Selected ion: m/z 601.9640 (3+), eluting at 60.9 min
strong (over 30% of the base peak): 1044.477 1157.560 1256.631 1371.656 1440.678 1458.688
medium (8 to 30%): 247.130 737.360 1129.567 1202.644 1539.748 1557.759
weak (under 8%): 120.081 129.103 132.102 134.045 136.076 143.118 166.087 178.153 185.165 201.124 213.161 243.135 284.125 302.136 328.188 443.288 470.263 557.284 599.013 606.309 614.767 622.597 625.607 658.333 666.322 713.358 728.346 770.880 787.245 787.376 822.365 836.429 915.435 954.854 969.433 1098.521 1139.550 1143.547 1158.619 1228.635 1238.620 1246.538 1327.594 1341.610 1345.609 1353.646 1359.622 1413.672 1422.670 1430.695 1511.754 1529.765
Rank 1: AKGHYTEGAELVDSVLD (confident, 99%)
Molecular formula: C78H122N20O29 | Monoisotopic mass: 1802.8687 Da | Precursor mass error: +0.8 ppm | Explained intensity: 79% | Neutral mass: 1802.870 Da | Order taken from the database: A1-Y5, G8-A9
Fragment matches: b11 = 1157.560, b14-H2O = 1440.678, b14 = 1458.688, b10 = 1044.477, b12 = 1256.631, b13 = 1371.656, y2 = 247.130, b15-H2O = 1539.748, b15 = 1557.759, a11 = 1129.567, b9 = 915.435, a12 = 1228.635, b11-H2O = 1139.550, y1 = 134.045, b13-H2O = 1353.646, internal VDS-H2O = 284.125, a15 = 1529.765, a14 = 1430.695, imm(Y) = 136.076, b12-H2O = 1238.620, internal LV = 213.161, y3-H2O = 328.188, internal VDS = 302.136, b7 = 787.376, b5 = 557.284, internal LV-CO = 185.165, b6 = 658.333, internal EL = 243.135

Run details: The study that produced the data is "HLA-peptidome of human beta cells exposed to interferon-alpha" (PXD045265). The sample analysed here came from Homo sapiens. The sample: strain: ECN90 beta-cell line; material: pancreatic beta cells; treatment: interferon-alpha; fraction: odd HPLC fractions pool. These peptides were analyzed without prior protease digestion. Note that the instrument was Q Exactive HF.